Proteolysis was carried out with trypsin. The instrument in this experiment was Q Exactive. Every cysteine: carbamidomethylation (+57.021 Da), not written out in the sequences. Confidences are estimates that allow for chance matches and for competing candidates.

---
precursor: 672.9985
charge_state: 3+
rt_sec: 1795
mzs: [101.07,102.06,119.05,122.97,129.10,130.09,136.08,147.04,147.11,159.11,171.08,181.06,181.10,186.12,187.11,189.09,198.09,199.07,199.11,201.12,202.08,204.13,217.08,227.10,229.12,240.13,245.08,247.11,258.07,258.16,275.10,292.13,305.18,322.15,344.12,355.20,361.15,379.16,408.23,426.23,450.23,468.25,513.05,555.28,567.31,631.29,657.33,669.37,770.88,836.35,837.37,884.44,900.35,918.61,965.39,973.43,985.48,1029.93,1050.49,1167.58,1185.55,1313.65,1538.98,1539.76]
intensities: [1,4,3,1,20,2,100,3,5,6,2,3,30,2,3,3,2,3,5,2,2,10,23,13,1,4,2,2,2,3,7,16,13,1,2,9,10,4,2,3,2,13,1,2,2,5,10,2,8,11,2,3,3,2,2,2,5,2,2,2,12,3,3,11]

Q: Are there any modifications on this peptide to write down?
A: No modifications to list.

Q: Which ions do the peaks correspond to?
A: {"147.11": "y1 +K", "204.13": "y2 +G", "305.18": "y3 +T", "468.25": "y4 +Y", "567.31": "y5 +V", "884.44": "y8 +SET", "985.48": "y9 +T", "1313.65": "y12 +KAE", "657.33": "y12^2", "1539.76": "y14 +PE", "292.13": "b2 +YQ", "379.16": "b3 +S", "129.10": "y1-H2O", "130.09": "y1-NH3", "186.12": "y2-H2O", "187.11": "y2-NH3", "450.23": "y4-H2O", "275.10": "b2-NH3", "361.15": "b3-H2O", "171.08": "TS-H2O internal", "189.09": "TS internal", "199.07": "SE-H2O internal", "199.11": "PE-CO internal", "201.12": "TV internal", "217.08": "SE internal", "227.10": "PE internal", "355.20": "PEK internal", "426.23": "PEKA internal", "555.28": "PEKAE internal", "101.07": "Imm-Q", "102.06": "Imm-E", "136.08": "Imm-Y"}

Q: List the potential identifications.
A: YQSVPEKAETSETVYTGK (confidence 99%)

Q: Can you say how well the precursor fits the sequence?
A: The calculated m/z comes out at 672.9969, for an error of +2.4 ppm.